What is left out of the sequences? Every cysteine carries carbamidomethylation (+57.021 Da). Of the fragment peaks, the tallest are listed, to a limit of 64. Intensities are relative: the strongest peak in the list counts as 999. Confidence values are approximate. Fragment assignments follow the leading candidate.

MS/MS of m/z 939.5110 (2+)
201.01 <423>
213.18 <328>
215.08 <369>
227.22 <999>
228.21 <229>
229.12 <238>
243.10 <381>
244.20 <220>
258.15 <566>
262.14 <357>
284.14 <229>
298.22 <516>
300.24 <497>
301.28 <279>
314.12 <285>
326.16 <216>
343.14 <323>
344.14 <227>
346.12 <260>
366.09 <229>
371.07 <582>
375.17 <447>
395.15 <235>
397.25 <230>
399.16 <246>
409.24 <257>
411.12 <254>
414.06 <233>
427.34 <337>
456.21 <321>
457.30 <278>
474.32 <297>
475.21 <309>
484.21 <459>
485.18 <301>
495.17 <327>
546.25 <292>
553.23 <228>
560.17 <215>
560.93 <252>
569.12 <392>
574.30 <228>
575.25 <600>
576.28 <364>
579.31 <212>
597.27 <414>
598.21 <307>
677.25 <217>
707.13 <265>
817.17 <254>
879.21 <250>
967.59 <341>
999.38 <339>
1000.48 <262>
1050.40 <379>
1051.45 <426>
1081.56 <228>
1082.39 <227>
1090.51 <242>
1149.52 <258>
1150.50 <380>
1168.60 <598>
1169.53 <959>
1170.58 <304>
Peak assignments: y_2 (262.14), y_3 (375.17), y_4 (474.32), y_5 (575.25), y_9 (1081.56), y_10 (1168.60), b_2 (227.22), b_3 (298.22), b_4 (427.34), b_5 (484.21), b_6 (597.27), b_4-H2O (409.24), b_6-H2O (579.31), a_4 (399.16)
Rank 1: LLAEGLISDYEVTVLDK, confident
Mods: none
Monoisotopic mass: 1877.0034 Da
Bond coverage: 11 of 16
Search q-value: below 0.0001
Protein match: Uncharacterized protein YtbQ (ytbQ, P53560)
Location: 16-32
Observed mass: 1877.007 Da

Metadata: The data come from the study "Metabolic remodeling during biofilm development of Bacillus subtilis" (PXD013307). Taxon: Bacillus subtilis subsp. subtilis NCIB 3610 = ATCC 6051 = DSM 10. Sample details: strain: NCIB 3610; material: pellicle biofilm cells; time: 32 h. The digesting enzyme was trypsin. Note that fragmentation was by HCD. Low-resolution MS/MS; allow 0.5 m/z on fragment masses.